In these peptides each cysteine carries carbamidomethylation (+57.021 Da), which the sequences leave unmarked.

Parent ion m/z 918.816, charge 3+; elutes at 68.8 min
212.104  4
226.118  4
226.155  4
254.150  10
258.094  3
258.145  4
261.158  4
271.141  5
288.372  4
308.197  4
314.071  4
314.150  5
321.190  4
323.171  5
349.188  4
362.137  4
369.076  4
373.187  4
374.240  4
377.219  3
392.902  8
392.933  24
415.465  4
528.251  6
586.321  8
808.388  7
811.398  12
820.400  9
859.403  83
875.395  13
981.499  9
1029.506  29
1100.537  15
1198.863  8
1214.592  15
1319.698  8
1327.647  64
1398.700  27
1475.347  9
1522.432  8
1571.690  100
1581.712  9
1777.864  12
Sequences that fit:
- ALM(ox)DAVATKGPVSVAINAGLPSFSMYK 0.90
Molecular formula: C123H200N30O37S2
Backbone bonds with an ion: 7 of 26
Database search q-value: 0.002
Species: Schistosoma mansoni
Neutral mass: 2753.426 Da
Stretches of unproven order: A1-V14, G19-L20, P21-F23, S24-K27
Fragment matches: 528.25 y4 | 859.40 y7 | 1029.51 y9 | 1100.54 y10 | 1214.59 y11 | 1327.65 y12 | 1398.70 y13 | 314.15 b3-H2O | 254.15 GPV internal | 258.15 SVA internal

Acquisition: Source species: Schistosoma mansoni. The sample: material: esophageal fragment; time: adult, 45 days after mouse infection. Proteins were subjected to digestion with trypsin.